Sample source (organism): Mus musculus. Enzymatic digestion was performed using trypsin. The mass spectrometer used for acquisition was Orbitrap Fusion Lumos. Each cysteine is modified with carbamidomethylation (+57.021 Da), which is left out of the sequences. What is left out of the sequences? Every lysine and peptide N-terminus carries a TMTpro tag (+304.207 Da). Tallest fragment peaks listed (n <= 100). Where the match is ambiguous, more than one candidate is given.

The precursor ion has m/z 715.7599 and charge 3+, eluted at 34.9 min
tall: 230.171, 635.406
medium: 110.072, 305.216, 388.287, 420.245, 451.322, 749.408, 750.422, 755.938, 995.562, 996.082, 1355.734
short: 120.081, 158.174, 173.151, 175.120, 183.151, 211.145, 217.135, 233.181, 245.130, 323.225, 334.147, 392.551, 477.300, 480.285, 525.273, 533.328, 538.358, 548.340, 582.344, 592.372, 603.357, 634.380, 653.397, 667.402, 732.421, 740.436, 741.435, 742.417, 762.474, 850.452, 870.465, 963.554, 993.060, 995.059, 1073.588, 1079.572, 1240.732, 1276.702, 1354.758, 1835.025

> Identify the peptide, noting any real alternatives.
1. DLTDTLKDPSK [almost certain]

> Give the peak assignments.
305.216 [intact tag] | 420.245 [b1] | 451.322 [y1] | 533.328 [b2] | 538.358 [y2] | 634.380 [b3] | 635.406 [y3] | 732.421 [y4-H2O] | 749.408 [b4] | 750.422 [y4] | 755.938 [b8 2+] | 762.474 [DTLK internal] | 850.452 [b5] | 963.554 [b6]

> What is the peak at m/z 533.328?
The peak at m/z 533.328 belongs to b2, i.e. the first 2 residues (DL), charge 1+.

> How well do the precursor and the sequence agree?
Calculated m/z 715.7576 implies an error of +3.2 ppm.

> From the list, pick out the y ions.
y1, y2, y3 and y4.